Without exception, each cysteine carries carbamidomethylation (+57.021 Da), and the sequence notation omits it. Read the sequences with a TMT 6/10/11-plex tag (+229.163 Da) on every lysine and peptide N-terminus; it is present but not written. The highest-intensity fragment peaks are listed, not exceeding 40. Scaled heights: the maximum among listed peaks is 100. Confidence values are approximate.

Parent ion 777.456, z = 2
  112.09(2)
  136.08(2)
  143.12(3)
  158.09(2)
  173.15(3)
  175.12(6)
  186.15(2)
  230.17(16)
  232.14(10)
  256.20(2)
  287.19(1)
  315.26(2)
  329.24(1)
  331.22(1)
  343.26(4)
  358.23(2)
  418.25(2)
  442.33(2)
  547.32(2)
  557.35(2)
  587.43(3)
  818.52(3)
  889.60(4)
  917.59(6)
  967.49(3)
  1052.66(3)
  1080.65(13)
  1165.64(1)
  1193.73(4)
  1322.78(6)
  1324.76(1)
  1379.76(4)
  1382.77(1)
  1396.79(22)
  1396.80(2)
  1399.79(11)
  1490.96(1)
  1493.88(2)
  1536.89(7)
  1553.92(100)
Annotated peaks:
175.12: y1+ +R
232.14: y2+ +G
967.49: y9+
587.43: b1+ +K
818.52: b4+ +GSS
917.59: b5+ +V
1080.65: b6+ +Y
1193.73: b7+ +I
1322.78: b8+ +E
158.09: y1-NH3+
889.60: a5+
1052.66: a6+
1553.92: precursor+
112.09: imm R-NH3
136.08: imm Y
230.17: tag ion
Best candidate: KGSSVYIEGR [confident]
Modified residues: only the fixed ones
Backbone bonds with an ion: 7 of 9
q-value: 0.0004
From protein: Single-stranded DNA-binding protein (ssb, P59927)
Position in protein: 72-81
Order taken from the database: G2-S4

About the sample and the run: Taxon: Cupriavidus necator H16. Experimental condition: strain: H16; material: cells. Digestion was done with trypsin. Mass spectrometer used: Q Exactive. Fragments with a clear isotope pattern were recalculated as singly charged ions.